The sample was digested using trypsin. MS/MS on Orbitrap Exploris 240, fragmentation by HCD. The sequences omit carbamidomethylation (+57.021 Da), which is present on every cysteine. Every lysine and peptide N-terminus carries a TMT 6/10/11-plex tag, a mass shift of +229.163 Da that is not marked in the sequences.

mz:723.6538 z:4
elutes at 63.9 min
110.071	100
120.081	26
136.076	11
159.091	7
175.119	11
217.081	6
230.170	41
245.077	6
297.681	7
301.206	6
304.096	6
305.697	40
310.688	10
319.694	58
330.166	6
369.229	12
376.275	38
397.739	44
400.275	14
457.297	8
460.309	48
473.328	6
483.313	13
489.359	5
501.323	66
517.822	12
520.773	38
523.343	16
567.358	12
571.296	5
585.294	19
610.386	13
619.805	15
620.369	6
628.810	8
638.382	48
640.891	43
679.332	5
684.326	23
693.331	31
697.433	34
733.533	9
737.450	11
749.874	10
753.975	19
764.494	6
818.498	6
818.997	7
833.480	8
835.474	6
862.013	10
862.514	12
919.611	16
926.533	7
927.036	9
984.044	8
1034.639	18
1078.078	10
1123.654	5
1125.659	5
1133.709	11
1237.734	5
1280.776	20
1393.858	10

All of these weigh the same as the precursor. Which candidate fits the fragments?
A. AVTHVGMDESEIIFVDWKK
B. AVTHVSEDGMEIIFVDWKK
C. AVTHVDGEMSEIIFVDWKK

Answer: A

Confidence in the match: 0.99
Peak assignments: 110.071 Imm-H, 501.323 b3, 319.694 b4++, 460.309 y3++, 638.382 b4, 397.739 b6++, 640.891 y6++, 230.170 cleaved tag, 520.773 b8++, 376.275 y1, 697.433 y7++, 693.331 b11++, 120.081 Imm-F, 684.326 b11-H2O++, 1280.776 y6, 753.975 y8++, 585.294 b9++, 1034.639 y4, 919.611 y3, 619.805 b10-H2O++, 400.275 b2, 483.313 b3-H2O, 610.386 a4, 517.822 y4++, 862.514 y10++ isotope, 567.358 y5++, 369.229 b5++, 737.450 b5, 1133.709 y5, 1078.078 y14++, 310.688 b4-H2O++, 1393.858 y7, 862.013 y10++, 749.874 b12++, 927.036 y11++ isotope, 733.533 y2, 628.810 b10++, 984.044 y12++, 159.091 Imm-W, 818.997 y9++ isotope, 926.533 y11++, 304.096 internal GMD, 301.206 b1, 217.081 internal ES, 473.328 a3, 620.369 b4-H2O, 330.166 internal SEI, 245.077 internal DE, 818.498 y9++